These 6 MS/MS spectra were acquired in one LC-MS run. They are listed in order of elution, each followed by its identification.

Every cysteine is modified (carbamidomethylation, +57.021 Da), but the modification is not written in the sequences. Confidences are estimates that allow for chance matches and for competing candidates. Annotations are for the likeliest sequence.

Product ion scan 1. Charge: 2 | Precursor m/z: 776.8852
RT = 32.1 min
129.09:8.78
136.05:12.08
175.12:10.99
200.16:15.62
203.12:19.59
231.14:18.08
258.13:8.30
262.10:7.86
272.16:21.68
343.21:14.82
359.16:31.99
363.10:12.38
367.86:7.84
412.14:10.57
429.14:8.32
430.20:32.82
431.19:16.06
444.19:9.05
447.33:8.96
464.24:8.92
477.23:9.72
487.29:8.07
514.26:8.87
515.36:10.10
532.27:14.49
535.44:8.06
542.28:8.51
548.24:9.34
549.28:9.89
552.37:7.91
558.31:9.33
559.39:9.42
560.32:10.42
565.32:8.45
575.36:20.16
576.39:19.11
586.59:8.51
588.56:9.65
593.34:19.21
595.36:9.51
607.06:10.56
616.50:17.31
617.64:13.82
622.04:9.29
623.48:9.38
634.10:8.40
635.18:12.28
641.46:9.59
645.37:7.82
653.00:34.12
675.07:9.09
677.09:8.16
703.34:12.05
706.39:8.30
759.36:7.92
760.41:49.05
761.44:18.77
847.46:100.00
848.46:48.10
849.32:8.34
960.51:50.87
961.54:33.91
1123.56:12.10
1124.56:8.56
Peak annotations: 175.12 (y1 +R); 272.16 (y2 +P); 343.21 (y3 +A); 444.19 (y4 +T); 515.36 (y5 +A); 616.50 (y6 +T); 703.34 (y7 +S); 760.41 (y8 +G); 847.46 (y9 +S); 960.51 (y10 +I); 1123.56 (y11 +Y); 231.14 (b2 +TE); 359.16 (b3 +Q); 430.20 (b4 +A); 593.34 (b5 +Y); 706.39 (b6 +I); 653.00 (y13-H2O 2+); 412.14 (b4-H2O); 203.12 (a2); 565.32 (a5); 136.05 (imm Y); 761.44 (y8 isotope); 848.46 (y9 isotope); 961.54 (y10 isotope); 1124.56 (y11 isotope)
Best match: TEQAYISGSTATAPR - very high

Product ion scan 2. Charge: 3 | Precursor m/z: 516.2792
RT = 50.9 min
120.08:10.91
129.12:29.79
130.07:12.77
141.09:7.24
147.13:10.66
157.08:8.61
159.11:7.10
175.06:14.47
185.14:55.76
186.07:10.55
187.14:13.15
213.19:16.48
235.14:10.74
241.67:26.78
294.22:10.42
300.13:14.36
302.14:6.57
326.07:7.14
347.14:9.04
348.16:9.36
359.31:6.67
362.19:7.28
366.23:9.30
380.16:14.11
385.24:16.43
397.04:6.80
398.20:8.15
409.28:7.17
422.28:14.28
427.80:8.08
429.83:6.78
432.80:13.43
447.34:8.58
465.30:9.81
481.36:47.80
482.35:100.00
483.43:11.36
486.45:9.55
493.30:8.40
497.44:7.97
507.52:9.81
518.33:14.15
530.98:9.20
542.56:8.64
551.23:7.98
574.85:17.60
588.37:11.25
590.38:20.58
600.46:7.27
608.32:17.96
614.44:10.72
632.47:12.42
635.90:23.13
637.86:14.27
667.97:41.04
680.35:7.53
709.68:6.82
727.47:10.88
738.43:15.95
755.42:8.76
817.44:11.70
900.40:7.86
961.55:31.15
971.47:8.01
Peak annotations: 147.13 (y1 +K); 347.14 (y3 +AE); 614.44 (y6 +VPA); 727.47 (y7 +L); 432.80 (y8 2+ +H); 961.55 (y9 +P); 481.36 (y9 2+); 530.98 (y10 2+ +V); 588.37 (y11 2+ +D); 637.86 (y12 2+ +V); 738.43 (y15 2+ +GGS); 129.12 (b2 +AG); 497.44 (y5-H2O)
Best match: AGGSVDVPHLVPAAEK - very high

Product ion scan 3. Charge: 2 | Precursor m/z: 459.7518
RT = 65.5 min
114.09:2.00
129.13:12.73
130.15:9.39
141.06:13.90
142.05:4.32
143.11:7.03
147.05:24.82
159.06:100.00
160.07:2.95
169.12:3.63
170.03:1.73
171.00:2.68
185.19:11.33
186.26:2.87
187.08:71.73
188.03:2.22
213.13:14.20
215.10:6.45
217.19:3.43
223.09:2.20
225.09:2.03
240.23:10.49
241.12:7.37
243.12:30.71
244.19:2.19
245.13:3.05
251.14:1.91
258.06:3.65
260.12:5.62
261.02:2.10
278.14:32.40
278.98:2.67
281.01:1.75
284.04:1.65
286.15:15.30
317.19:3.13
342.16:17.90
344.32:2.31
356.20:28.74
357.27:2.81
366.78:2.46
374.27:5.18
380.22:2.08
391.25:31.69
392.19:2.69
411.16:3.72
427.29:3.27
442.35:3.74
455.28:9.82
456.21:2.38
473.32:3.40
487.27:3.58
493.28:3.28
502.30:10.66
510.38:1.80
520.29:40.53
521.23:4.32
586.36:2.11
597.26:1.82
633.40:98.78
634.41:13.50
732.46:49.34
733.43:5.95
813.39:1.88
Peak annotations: 147.05 (y1 +K); 278.14 (y2 +M); 391.25 (y3 +L); 520.29 (y4 +E); 633.40 (y5 +L); 317.19 (y5 2+); 732.46 (y6 +V); 366.78 (y6 2+); 187.08 (b2 +DA); 286.15 (b3 +V); 129.13 (y1-H2O); 260.12 (y2-H2O); 374.27 (y3-NH3); 502.30 (y4-H2O); 169.12 (b2-H2O); 159.06 (a2); 258.06 (a3); 392.19 (y3 isotope); 521.23 (y4 isotope); 634.41 (y5 isotope); 733.43 (y6 isotope)
Best match: DAVLELMK - very high

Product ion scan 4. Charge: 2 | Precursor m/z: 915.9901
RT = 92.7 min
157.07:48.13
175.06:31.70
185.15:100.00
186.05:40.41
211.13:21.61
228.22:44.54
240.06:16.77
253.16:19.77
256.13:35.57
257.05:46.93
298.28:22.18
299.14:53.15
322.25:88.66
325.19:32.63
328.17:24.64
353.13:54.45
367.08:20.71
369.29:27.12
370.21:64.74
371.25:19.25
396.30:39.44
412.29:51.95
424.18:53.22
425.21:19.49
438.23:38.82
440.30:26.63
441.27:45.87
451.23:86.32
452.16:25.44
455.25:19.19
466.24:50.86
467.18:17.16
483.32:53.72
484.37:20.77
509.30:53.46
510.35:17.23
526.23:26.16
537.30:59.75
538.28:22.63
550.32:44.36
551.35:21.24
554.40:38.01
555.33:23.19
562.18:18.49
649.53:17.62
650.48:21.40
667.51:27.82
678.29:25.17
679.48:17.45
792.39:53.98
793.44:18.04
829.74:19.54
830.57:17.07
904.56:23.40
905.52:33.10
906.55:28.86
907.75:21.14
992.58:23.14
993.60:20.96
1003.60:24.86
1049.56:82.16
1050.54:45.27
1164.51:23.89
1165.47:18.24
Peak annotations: 175.06 (y1 +R); 322.25 (y2 +F); 451.23 (y3 +E); 550.32 (y4 +V); 678.29 (y5 +Q); 792.39 (y6 +N); 905.52 (y7 +L); 992.58 (y8 +S); 1049.56 (y9 +G); 1164.51 (y10 +D); 185.15 (b2 +AL); 298.28 (b3 +L); 412.29 (b4 +N); 483.32 (b5 +A); 554.40 (b6 +A); 667.51 (b7 +L); 537.30 (b6-NH3); 649.53 (b7-H2O); 650.48 (b7-NH3); 455.25 (a5); 157.07 (a2 or y1-H2O); 452.16 (y3 isotope); 484.37 (b5 isotope); 538.28 (b6-NH3 isotope); 551.35 (y4 isotope); 793.44 (y6 isotope); 1050.54 (y9 isotope); 1165.47 (y10 isotope)
Best match: ALLNAALDGSLNQVEFR - very high

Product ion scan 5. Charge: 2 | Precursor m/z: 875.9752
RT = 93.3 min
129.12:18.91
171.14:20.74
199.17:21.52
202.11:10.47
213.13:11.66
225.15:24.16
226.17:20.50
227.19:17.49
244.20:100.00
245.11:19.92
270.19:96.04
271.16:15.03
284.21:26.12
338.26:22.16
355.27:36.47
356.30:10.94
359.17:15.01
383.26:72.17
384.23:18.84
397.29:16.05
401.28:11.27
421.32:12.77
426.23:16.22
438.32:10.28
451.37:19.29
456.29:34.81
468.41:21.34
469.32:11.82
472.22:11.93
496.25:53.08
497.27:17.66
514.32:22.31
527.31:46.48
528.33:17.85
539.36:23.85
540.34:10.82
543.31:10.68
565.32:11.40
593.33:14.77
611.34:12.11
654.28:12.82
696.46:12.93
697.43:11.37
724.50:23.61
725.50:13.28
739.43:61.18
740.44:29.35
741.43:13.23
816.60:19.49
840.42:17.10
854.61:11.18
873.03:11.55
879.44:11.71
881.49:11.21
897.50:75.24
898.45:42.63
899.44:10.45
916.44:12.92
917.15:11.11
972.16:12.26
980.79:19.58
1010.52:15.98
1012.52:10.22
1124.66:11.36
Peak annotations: 244.20 (y2 +PK); 359.17 (y3 +D); 456.29 (y4 +P); 527.31 (y5 +A); 739.43 (y7 +PD); 840.42 (y8 +T); 897.50 (y9 +G); 1010.52 (y10 +L); 1124.66 (y11 +N); 171.14 (b2 +IG); 270.19 (b3 +V); 383.26 (b4 +L); 496.25 (b5 +L); 854.61 (b8 +MNL); 1012.52 (b10 +GT); 129.12 (y1-H2O); 879.44 (y9-H2O); 724.50 (b7-NH3); 355.27 (a4); 468.41 (a5); 384.23 (b4 isotope); 497.27 (b5 isotope); 528.33 (y5 isotope); 725.50 (b7-NH3 isotope); 740.44 (y7 isotope); 898.45 (y9 isotope)
Best match: IGVLLMNLGTPDAPDPK - very high

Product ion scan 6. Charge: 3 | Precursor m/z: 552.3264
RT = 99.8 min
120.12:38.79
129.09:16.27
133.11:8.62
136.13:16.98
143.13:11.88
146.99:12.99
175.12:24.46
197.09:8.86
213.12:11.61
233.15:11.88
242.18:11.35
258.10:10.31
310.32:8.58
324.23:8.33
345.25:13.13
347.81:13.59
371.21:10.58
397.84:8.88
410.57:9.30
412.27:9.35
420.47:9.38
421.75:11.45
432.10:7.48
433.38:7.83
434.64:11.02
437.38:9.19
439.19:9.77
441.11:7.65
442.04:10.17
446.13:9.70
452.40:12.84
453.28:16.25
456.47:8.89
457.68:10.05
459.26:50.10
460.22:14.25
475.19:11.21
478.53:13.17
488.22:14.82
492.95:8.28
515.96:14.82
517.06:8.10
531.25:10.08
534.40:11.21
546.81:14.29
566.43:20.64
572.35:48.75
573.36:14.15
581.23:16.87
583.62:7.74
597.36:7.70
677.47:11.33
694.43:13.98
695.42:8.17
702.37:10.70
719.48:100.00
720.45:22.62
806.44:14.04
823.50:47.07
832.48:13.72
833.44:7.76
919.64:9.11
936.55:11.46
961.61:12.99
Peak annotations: 175.12 (y1 +R); 345.25 (y3 +AV); 459.26 (y4 +N); 572.35 (y5 +L); 719.48 (y6 +F); 832.48 (y7 +I); 961.61 (y8 +E); 453.28 (b4); 566.43 (b5 +L); 694.43 (b6 +Q); 347.81 (b6 2+); 823.50 (b7 +E); 412.27 (b7 2+); 936.55 (b8 +I); 702.37 (y6-NH3); 120.12 (imm F); 460.22 (y4 isotope); 573.36 (y5 isotope); 695.42 (b6 isotope); 720.45 (y6 isotope); 833.44 (y7 isotope)
Best match: KNPLLQEIFLNAVR - very high

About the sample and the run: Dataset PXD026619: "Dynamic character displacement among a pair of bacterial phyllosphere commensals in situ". Species in the dataset: Rhizobium sp. Leaf68 and Sphingomonas sp. Leaf257. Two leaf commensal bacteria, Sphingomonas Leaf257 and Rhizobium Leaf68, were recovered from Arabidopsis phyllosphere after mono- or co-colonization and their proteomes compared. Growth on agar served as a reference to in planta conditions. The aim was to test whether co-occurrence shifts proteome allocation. Protease: trypsin. Run on Orbitrap Fusion, fragmented with HCD. MS2 resolution: low (0.5 m/z tolerance).